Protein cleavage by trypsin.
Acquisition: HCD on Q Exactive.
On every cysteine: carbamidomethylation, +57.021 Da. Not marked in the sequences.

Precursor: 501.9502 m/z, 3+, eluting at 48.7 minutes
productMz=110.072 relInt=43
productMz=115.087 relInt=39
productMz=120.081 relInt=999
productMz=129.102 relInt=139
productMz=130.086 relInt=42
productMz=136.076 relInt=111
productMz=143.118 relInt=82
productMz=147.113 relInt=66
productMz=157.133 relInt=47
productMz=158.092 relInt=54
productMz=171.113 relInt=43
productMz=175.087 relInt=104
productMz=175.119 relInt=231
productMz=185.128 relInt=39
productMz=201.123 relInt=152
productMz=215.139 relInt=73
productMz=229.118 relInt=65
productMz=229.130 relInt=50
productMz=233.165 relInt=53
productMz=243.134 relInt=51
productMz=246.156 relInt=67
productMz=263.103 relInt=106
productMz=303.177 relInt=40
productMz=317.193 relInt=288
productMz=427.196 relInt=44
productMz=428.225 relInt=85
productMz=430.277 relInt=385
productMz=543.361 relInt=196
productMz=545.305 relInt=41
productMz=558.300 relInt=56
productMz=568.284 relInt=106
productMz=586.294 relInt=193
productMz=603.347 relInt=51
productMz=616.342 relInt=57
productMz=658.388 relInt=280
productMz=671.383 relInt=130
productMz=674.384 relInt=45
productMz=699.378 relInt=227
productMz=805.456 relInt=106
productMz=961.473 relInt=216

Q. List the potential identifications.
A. {"GRVDGTLFDILAAR": "99%"}

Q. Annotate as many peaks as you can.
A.
imm F	120.08
internal-LA-CO	157.13
y1-NH3+	158.09
y1+	175.12
internal-LA	185.13
internal-DI-CO	201.12
internal-TL	215.14
internal-DI	229.12
y2-NH3+	229.13
y2+	246.16
internal-FD	263.10
y3+	317.19
b4+	428.23
y4+	430.28
y5+	543.36
a6+	558.30
b6-H2O+	568.28
b6+	586.29
y6+	658.39
a7+	671.38
b7+	699.38
y7+	805.46
b9+	961.47

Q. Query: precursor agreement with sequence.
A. Theory gives m/z 501.9475; the error is then +5.5 ppm.

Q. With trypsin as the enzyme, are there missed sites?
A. 1, namely after R2.